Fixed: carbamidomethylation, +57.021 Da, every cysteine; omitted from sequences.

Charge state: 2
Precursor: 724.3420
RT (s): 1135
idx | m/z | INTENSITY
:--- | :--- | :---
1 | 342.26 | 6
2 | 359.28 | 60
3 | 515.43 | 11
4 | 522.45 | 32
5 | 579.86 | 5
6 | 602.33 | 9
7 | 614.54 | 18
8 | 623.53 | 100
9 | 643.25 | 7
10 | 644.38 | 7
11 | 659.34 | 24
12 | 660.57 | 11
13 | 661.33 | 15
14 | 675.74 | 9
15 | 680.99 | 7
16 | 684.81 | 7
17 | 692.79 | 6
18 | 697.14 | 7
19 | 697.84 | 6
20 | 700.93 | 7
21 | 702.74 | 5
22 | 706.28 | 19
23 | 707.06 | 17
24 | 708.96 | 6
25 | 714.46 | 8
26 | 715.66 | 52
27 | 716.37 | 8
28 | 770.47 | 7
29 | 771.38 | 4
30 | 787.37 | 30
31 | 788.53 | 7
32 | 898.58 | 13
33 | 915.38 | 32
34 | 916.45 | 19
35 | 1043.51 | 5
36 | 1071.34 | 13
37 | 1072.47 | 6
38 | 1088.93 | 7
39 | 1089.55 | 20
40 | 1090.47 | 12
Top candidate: SDSDKQQGSGVPSR [almost certain]
Mods: none
Chemical formula: C56H94N20O25
Theoretical neutral mass: 1446.6699 Da
Mass error: -0.3 ppm
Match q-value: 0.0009
Neutral mass: 1446.669 Da
Stretches of unproven order: K5-Q6, G10-V11, P12-R14
Fragment assignments:
342.26  y3-NH3
359.28  y3
515.43  y5
522.45  y10++
579.86  y11++
602.33  y6
614.54  y12-H2O++
623.53  y12++
643.25  b6-H2O
659.34  y7
661.33  b6
680.99  y13++
715.66  prec-H2O++
770.47  y8-NH3
787.37  y8
788.53  y8 13C
915.38  y9 or b9-H2O
1043.51  y10
1089.55  b11
1090.47  b11 13C

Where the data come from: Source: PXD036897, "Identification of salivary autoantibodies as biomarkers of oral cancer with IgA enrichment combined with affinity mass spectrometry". The sample is from Homo sapiens. Conditions of this sample: run type: fraction series; strain: OECM-1 and SCC4 cell lysate (mixed); material: antigens immunoprecipitated with salivary IgA; treatment: pull-down with pooled salivary IgA (peptide M beads); extract: SDS-PAGE in-gel tryptic digest; fraction: gel slice 09. Proteolysis was carried out with trypsin. Fragment spectra were generated by CID and measured on LTQ Orbitrap XL. Fragment tolerance: 0.5 m/z.